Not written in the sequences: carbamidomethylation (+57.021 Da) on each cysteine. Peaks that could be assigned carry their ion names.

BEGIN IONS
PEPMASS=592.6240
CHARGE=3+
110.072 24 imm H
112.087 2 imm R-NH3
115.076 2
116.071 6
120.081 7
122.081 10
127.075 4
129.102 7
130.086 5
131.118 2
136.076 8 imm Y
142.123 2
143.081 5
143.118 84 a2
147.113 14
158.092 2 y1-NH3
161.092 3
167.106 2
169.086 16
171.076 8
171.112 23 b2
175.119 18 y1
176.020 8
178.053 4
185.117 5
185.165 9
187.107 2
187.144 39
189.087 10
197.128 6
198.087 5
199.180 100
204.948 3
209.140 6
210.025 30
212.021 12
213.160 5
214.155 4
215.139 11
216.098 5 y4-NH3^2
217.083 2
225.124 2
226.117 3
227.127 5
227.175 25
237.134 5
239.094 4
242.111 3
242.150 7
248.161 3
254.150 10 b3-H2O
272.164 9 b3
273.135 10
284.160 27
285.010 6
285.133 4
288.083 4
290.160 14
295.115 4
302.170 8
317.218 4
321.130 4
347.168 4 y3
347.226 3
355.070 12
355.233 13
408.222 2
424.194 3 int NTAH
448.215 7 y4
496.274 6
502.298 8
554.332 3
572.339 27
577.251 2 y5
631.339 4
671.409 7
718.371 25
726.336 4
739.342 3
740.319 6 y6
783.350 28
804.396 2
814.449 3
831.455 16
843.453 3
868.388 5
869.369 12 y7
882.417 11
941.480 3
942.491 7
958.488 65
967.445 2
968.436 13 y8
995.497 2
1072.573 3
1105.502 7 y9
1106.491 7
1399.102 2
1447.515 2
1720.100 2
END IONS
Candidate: GITINTAHVEYETGN(deam)R [0.98]
Mods: deamidation on N15 | Chemical formula: C75H118N22O28 | Calculated mass: 1774.8486 Da | Explained intensity: 24% | Bonds covered: 10 of 15 | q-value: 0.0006 | Protein match: Elongation factor Tu (tuf, P33171) | Residues: 60-75 | Neutral mass: 1774.850 Da | Stretches of unproven order: G1-I2, I4-A7, G14-N15

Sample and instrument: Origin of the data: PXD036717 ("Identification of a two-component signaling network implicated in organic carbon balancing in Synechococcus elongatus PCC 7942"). Organism(s): Synechococcus elongatus PCC 7942 = FACHB-805. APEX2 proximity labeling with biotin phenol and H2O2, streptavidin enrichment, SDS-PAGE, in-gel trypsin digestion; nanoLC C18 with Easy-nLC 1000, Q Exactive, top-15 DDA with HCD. Sample conditions: strain: PCC 7942; material: cells; genotype: sucrose export strain (CscB-SPS); extract: streptavidin-enriched biotinylated proteins; comparison: RpaA-APEX2 bait versus parent strain without fusion. Protease used: trypsin. Instrument used: Q Exactive. Peaks come from MaxQuant's processed lists, in which most multiply charged fragments are given as 1+.